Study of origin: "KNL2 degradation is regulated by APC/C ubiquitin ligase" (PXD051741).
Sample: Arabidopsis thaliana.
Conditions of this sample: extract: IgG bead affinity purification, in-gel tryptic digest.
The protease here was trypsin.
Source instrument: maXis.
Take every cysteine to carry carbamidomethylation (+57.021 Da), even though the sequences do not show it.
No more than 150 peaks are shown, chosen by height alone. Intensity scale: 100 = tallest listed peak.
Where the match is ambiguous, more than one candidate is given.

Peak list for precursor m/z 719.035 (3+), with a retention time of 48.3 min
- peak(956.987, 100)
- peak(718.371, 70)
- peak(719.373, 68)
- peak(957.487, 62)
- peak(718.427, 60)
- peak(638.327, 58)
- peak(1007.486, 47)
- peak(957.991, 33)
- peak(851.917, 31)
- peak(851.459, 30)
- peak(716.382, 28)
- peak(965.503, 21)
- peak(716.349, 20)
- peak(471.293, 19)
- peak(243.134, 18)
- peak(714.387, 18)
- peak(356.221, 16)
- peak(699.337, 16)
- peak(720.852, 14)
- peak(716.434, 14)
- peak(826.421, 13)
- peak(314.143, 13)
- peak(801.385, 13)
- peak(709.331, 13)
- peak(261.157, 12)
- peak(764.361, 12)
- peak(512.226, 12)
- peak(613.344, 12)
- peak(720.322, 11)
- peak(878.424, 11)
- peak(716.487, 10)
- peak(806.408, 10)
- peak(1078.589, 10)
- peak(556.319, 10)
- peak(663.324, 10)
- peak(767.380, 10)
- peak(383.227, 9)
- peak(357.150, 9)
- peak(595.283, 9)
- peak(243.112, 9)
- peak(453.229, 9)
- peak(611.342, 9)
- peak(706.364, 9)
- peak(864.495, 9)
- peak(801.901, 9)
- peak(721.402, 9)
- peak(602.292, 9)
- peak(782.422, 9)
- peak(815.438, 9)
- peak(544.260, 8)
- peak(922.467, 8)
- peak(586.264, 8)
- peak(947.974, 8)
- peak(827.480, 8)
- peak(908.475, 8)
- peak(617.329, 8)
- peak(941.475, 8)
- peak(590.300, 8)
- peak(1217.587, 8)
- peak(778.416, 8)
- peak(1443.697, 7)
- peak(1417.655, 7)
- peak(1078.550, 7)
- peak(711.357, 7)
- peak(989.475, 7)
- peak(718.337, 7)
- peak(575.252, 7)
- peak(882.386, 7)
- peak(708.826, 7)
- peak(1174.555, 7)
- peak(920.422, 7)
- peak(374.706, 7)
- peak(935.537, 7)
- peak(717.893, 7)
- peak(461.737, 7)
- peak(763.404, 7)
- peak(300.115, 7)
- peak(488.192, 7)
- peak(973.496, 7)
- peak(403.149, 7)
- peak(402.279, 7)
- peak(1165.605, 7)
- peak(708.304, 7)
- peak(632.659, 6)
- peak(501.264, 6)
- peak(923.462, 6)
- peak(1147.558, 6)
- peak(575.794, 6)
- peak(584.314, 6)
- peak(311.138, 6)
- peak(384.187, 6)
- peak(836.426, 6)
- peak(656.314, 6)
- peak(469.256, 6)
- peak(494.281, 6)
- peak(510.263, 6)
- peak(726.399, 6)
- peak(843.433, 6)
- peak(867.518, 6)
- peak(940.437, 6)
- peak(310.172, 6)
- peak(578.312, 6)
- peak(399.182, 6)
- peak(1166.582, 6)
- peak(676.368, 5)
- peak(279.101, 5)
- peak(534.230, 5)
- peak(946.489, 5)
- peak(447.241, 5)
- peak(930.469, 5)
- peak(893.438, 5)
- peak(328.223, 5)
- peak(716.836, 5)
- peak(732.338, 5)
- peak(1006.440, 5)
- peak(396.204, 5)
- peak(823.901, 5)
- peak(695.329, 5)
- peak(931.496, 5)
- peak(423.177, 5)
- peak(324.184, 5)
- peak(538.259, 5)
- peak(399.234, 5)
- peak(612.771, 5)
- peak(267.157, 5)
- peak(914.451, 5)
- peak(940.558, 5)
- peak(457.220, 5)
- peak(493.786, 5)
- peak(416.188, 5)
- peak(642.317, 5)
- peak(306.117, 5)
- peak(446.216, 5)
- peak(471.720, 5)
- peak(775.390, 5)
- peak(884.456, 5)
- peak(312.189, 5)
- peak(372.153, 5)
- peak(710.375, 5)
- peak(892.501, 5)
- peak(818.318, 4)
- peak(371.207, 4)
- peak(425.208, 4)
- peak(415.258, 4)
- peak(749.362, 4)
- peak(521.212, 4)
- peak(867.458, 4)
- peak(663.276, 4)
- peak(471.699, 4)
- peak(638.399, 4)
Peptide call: IEPITALDHSSIDYEPINK
Conf.: 0.99
Chemical formula: C96H151N23O33
Theoretical neutral mass: 2154.0845 Da
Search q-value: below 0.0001
Neutral mass: 2154.083 Da
Residues the ladder does not order: I1-E2, A6-L7, D8-S10, S11-I12, Y14-E15, P16-I17, N18-K19
Peaks accounted for: 243.134 b2, 261.157 y2, 312.189 a3, 383.227 int(PITA), 471.293 y4, 611.342 int(PITALD), 638.327 y17^3, 709.331 y12^2, 763.404 y6, 801.385 y14^2, 851.917 y15^2, 878.424 y7, 908.475 y16^2, 947.974 b17^2, 956.987 y17^2, 957.487 y17^2 isotope, 957.991 y17^2 2nd isotope, 973.496 y8-H2O, 1078.550 y9, 1147.558 y10-H2O, 1417.655 y12